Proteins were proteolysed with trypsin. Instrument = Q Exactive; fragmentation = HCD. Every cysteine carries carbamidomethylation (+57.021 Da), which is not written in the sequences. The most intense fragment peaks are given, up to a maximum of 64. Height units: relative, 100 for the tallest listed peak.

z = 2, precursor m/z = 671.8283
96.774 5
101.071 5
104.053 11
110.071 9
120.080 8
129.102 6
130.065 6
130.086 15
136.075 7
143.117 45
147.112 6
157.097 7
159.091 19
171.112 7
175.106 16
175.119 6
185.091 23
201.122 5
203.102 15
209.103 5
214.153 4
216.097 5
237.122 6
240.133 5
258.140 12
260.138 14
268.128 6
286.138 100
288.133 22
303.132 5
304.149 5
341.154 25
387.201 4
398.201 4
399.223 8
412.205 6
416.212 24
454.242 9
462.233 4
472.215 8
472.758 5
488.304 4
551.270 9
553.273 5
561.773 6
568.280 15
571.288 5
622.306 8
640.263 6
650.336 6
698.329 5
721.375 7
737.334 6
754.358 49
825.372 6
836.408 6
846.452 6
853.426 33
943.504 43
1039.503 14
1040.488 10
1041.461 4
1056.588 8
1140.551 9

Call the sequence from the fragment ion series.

A precursor at m/z 671.8283 with charge 2+ means a neutral mass of 1341.642 Da.

y series from the C-terminal end, starting value H2O + H+ (19.018):
y? 341.154: +322.136 = an unresolved gap
y? 454.242: +113.088 = L/I
y? 568.280: +114.038 = N
y? 754.358: +186.078 = W
y? 853.426: +99.068 = V
y? 1039.503: +186.077 = W
y? 1140.551: +101.048 = T
Difference between MH+ and the last y ion: 202.10 = a mass that would fit T + T

The b-ion series, read from the N-terminus, with a start of 1.007 (one proton):
b2 203.102: +202.095 = a gap, perhaps A + M, or T + T
b3 304.149: +101.047 = T

Reading, N- to C-terminus: [gap 202.095]TWVWNL[gap 322.136] (unresolved stretches are given as masses). Leu and Ile weigh the same, so both are written L.

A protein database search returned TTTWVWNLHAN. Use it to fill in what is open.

202.095 = TT (calculated 202.095)
322.136 = HAN (calculated 322.139)
The whole peptide comes to 1341.647 Da, against 1341.642 measured.

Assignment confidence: 99%
Peak identities: 286.138 is b3-18 | 754.358 is y6 | 853.426 is y7 | 341.154 is y3 | 185.091 is b2-18 | 288.133 is int TW | 159.091 is immonium W | 175.106 is a2 | 203.102 is b2 | 568.280 is y5 | 260.138 is int TW-28 | 1039.503 is y8 | 1140.551 is y9 | 551.270 is int WNLH | 110.071 is immonium H | 454.242 is y4 | 472.215 is b4-18 | 561.773 is b9-17^2+ | 737.334 is y6-17 | 304.149 is b3 | 209.103 is int HA | 571.288 is b5-18 | 387.201 is int TWV